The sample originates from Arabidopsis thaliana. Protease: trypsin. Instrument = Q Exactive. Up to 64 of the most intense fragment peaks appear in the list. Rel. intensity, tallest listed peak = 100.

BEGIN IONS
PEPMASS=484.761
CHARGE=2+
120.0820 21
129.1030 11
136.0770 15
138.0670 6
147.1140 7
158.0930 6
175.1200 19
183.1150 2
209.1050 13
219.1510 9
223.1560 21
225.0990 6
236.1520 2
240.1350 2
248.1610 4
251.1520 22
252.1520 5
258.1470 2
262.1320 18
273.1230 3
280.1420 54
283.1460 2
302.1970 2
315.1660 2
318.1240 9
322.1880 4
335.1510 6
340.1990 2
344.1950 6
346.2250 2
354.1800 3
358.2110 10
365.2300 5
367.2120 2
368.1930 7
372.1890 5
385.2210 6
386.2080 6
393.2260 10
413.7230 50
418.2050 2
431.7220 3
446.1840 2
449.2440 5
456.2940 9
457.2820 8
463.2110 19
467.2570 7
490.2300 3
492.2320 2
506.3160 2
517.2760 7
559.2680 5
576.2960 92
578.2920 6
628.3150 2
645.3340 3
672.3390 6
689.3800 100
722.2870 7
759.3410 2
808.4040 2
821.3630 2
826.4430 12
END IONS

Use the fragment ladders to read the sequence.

From precursor m/z 484.761 and charge 2+, the neutral mass comes to 967.507 Da.

With water plus a proton (19.018) as the starting point, the y ladder from the C-terminus reads:
y1 175.1200: +156.1022 = R
y2 335.1510: +160.0310 = C(+57.02)
y3 463.2110: +128.0600 = Q
y4 576.2960: +113.0850 = L/I
y5 689.3800: +113.0840 = L/I
y6 826.4430: +137.0630 = H
MH+ minus the last y ion: 142.07 = maybe A + A

With a proton (1.007) as the starting point, the b ladder from the N-terminus reads:
b 280.1420: +279.1347 = a gap, left open
b 393.2260: +113.0840 = L/I
b 506.3160: +113.0900 = L/I
Spacing between the final b ion and MH+ minus water: 444.19 = a gap, left open

That gives [142.07 Da]HLLQC(cam)R; these steps do not settle the rest. L is written for L/I.

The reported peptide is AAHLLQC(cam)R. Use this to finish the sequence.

142.07 Da is AA, whose residues add up to 142.074.
The peptide's calculated mass is 967.502 Da.

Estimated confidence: 0.99
Peak labels:
175.1200 y1
335.1510 y2
463.2110 y3
576.2960 y4
689.3800 y5
826.4430 y6
413.7230 y6 2+
449.2440 y7 2+
280.1420 b3
393.2260 b4
506.3160 b5
158.0930 y1-NH3
318.1240 y2-NH3
446.1840 y3-NH3
559.2680 y4-NH3
262.1320 b3-H2O
365.2300 a4
209.1050 internal AH
223.1560 internal HL-CO
251.1520 internal HL
322.1880 internal AHL